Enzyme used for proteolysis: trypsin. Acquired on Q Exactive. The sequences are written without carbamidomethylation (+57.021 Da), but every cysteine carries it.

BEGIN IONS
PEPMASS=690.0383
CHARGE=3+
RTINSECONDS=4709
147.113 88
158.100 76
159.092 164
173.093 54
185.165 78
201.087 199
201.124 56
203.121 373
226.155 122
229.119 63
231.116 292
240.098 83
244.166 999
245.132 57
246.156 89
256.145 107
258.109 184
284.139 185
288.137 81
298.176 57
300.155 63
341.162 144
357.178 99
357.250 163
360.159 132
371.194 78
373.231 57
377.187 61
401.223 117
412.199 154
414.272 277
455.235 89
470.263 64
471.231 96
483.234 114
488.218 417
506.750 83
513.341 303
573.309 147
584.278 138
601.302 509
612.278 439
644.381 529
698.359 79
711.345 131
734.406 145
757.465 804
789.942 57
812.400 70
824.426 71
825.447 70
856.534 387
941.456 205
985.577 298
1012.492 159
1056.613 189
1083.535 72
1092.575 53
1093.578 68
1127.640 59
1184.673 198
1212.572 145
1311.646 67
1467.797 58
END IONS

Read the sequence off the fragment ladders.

The neutral mass calculated from the precursor m/z 690.0383 and charge 3+ is 2067.093 Da.

In the y series, reading runs from the C-terminus and begins at water plus a proton (19.018):
y1 147.113: +128.095 = K
y2 244.166: +97.053 = P
y3 357.250: +113.084 = L/I
y4 414.272: +57.022 = G
y5 513.341: +99.069 = V
y6 644.381: +131.040 = M
y7 757.465: +113.084 = L/I
y8 856.534: +99.069 = V
y9 985.577: +129.043 = E
y10 1056.613: +71.036 = A
y? 1184.673: +128.060 = possibly Q, or A + G (order not shown)
y? 1467.797: +283.124 = possibly P + W (order not shown)
Taking the last y ion from MH+ leaves 600.30 = an open gap

b ladder, read from the N-terminal end, beginning with a proton (1.007):
b2 231.116: +230.109 = possibly E + T, or M + V (order not shown)
b3 360.159: +129.043 = E
b4 488.218: +128.059 = Q
b5 601.302: +113.084 = L/I
b6 698.359: +97.057 = P
b8 941.456: +243.097 = possibly D + Q, or E + N, or G + W (order not shown)
b9 1012.492: +71.036 = A
b10 1083.535: +71.043 = A
b11 1212.572: +129.037 = E
b12 1311.646: +99.074 = V

Joining the ladders at b 698.359 and y 1184.673: 186.08 = W
Joining the ladders at b 941.456 and y 1184.673: 57.02 = G

Reading, N- to C-terminus: (230.109 Da)EQLPWGAAEVLMVGLPK (unresolved stretches are given as masses). L = Leu or Ile.

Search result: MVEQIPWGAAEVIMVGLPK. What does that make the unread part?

230.109: MV, 230.109 by calculation
Its calculated mass is 2067.090 Da, and the precursor gives 2067.093.

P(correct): 0.99
Assignments: 147.113 is y1 | 159.092 is W immonium | 173.093 is int(AE-CO) | 201.087 is int(AE) | 201.124 is int(VE-CO) | 203.121 is a2 | 226.155 is y2-H2O | 229.119 is int(VE) | 231.116 is b2 | 240.098 is int(EQ-H2O) | 244.166 is y2 | 245.132 is int(IM) | 256.145 is int(PW-CO) | 258.109 is int(EQ) | 284.139 is int(PW) | 288.137 is int(MVG) | 300.155 is int(AEV) | 341.162 is int(PWG) | 357.178 is int(VEQ) | 357.250 is y3 | 360.159 is b3 | 371.194 is int(EQI) | 401.223 is int(IMVG) | 412.199 is int(PWGA) | 414.272 is y4 | 470.263 is int(VEQI) | 483.234 is int(PWGAA) | 488.218 is b4 | 513.341 is y5 | 573.309 is a5 | 584.278 is b5-NH3 | 601.302 is b5 | 612.278 is int(PWGAAE) | 644.381 is y6 | 698.359 is b6 | 734.406 is y14(2+) | 757.465 is y7 | 856.534 is y8 | 941.456 is b8 | 985.577 is y9 | 1012.492 is b9 | 1056.613 is y10 | 1083.535 is b10 | 1184.673 is y12 | 1212.572 is b11 | 1311.646 is b12 | 1467.797 is y14